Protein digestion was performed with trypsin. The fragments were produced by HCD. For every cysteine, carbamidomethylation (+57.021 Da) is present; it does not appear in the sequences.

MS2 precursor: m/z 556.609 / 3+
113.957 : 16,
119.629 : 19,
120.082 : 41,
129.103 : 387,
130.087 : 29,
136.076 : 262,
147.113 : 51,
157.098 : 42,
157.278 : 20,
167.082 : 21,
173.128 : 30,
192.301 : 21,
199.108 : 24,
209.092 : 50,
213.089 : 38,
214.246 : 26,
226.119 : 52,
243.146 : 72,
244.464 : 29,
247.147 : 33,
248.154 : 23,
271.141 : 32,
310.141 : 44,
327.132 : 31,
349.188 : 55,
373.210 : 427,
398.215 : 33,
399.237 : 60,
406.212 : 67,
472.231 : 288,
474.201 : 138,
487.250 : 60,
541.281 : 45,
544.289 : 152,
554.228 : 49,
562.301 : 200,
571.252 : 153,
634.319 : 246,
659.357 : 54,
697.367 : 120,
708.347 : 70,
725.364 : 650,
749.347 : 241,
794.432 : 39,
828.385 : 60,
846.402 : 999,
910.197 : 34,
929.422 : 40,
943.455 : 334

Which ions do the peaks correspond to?
147.113  y1 +K
373.210  y3 +PE
487.250  y4 +N
634.319  y5 +F
749.347  y6 +D
846.402  y7 +P
943.455  y8 +P
472.231  y8++
157.098  b2 +GV
271.141  b3 +N
399.237  b4 +K
562.301  b5 +Y
725.364  b6 +Y
130.087  y1-NH3
828.385  y7-H2O
544.289  b5-H2O
129.103  a2
243.146  a3
697.367  a6
213.089  int(PD)
310.141  int(PPD)
327.132  int(YY)
406.212  int(NKY)
474.201  int(PDFN)
571.252  int(PPDFN)
120.082  imm(F)
136.076  imm(Y)

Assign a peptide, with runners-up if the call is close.
GVNKYYPPDFNPEK
Probability: 0.99

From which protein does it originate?
Probable splicing factor YJU2B (YJU2B, P13994), residues 6 to 19.

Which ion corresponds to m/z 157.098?
The peak at m/z 157.098 is the ion b2, which here means the first 2 residues (GV), charge 1+.

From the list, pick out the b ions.
b2, b3, b4, b5 and b6.

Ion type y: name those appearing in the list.
y1, y3, y4, y5, y6, y7 and y8.